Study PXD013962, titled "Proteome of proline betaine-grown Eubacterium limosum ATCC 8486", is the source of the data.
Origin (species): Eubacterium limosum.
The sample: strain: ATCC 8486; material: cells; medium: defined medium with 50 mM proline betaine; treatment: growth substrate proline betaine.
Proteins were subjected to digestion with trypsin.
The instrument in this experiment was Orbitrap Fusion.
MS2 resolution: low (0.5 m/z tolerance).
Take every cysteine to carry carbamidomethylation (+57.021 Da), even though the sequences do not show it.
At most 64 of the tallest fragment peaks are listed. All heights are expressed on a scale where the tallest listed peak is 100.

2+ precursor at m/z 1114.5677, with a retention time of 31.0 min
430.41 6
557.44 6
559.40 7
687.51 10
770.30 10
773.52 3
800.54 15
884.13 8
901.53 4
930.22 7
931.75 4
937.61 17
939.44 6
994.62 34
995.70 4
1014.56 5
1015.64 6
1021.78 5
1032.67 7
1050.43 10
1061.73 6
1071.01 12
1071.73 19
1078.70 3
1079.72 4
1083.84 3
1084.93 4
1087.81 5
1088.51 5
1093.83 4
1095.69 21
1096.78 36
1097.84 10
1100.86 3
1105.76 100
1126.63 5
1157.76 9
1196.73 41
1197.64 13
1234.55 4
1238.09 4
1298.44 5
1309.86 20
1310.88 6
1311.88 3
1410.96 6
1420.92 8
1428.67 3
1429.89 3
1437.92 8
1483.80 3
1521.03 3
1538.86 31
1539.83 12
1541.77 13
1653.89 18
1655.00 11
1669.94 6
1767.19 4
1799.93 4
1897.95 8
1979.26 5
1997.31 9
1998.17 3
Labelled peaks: y(4) at 430.41, y(5) at 559.40, y(6) at 687.51, y(7) at 800.54, y(8) at 937.61, y(9) at 994.62, y(10) at 1095.69, y(11) at 1196.73, y(12) at 1309.86, y(13) at 1437.92, y(14) at 1538.86, y(14)^2+ at 770.30, y(15) at 1653.89, y(16) at 1767.19, y(16)^2+ at 884.13, y(18)^2+ at 1021.78, y(19)^2+ at 1050.43, b(9) at 1032.67, b(11) at 1234.55, b(13) at 1428.67, b(14) at 1541.77, b(15) at 1669.94, b(17) at 1897.95, b(18) at 1997.31, y(10)-NH3 at 1078.70, y(13)-NH3 at 1420.92, y(14)-H2O at 1521.03, b(5)-H2O at 557.44, b(7)-H2O at 773.52, b(8)-H2O at 901.53, b(9)-H2O at 1014.56, b(9)-NH3 at 1015.64, b(18)-H2O at 1979.26, parent-H2O^2+ at 1105.76, y(9) isotope at 995.70, y(11) isotope at 1197.64, y(12) isotope at 1310.88, y(14) isotope at 1539.83, y(15) isotope at 1655.00, b(18) isotope at 1998.17
Best hit: EGFQIDTQLTTGHLQEVVGR (confident, 99%)
PTMs: none; Molecular formula: C96H154N28O33; Explained intensity: 75%; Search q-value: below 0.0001